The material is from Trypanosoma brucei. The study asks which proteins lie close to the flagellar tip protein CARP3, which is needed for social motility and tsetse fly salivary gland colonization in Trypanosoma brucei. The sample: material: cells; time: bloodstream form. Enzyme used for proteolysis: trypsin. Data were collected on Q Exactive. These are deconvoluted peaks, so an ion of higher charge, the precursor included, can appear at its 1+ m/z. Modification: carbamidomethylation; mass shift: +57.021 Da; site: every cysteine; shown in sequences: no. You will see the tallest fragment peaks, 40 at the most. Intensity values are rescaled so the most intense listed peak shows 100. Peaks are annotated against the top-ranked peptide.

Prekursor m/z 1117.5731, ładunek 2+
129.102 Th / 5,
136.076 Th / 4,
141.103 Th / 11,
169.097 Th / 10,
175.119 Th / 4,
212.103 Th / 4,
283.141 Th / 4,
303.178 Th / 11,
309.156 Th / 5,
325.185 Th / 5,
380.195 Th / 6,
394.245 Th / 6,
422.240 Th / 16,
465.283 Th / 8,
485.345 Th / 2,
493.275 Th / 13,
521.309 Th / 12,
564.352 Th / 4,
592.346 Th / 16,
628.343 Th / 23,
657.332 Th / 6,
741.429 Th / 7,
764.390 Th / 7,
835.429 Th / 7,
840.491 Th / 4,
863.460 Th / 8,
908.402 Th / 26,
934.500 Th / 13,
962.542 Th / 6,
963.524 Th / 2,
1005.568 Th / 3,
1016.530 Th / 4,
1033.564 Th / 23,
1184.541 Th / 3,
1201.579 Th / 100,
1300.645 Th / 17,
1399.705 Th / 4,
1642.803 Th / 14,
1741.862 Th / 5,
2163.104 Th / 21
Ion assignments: y1 +R (175.119) | y7 (908.402) | y10 +PPV (1201.579) | y11 +V (1300.645) | y12 +V (1399.705) | y15 +GGE (1642.803) | y16 +V (1741.862) | y20 (2163.104) | b2 +AP (169.097) | b4 +PN (380.195) | b5 +I (493.275) | b6 +V (592.346) | b9 +GGE (835.429) | b10 +V (934.500) | b11 +V (1033.564) | y10-NH3 (1184.541) | b11-NH3 (1016.530) | a2 (141.103) | a5 (465.283) | a6 (564.352) | a11 (1005.568) | internal PN (212.103) | internal PPN (309.156) | internal PNI (325.185) | internal PPNI (422.240) | internal PPNIV (521.309)
Peptide candidates: {"APPNIVGGEVVPPVPNFCQSR": 0.99}
Mods: only the fixed ones
Chemical formula: C99H156N28O29S
Backbone bonds with an ion: 10 of 20
Residues the ladder does not order: P3-N4, G7-E9, P12-V14, P15-S20